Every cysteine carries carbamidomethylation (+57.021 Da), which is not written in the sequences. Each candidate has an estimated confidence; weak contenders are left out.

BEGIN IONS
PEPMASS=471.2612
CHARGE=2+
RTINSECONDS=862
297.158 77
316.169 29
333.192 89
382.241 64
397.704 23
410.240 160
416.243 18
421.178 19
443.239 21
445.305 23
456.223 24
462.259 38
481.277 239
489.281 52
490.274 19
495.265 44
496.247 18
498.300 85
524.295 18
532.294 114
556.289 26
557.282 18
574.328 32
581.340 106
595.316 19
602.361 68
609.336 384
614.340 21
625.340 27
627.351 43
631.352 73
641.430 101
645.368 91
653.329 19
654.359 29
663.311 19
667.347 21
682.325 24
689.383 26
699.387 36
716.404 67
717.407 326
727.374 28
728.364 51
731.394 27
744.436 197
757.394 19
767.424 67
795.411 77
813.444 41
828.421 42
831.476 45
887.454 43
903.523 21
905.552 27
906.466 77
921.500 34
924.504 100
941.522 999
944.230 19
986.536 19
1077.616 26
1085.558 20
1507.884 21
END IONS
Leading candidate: unknown
Observed mass: 940.508 Da

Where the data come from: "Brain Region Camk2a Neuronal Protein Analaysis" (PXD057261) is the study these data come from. Species of origin: Mus musculus. Recorded for this sample: extract: BONCAT-labelled protein enrichment (DBCO beads). Proteins were digested with trypsin. The measurements were made on timsTOF Pro.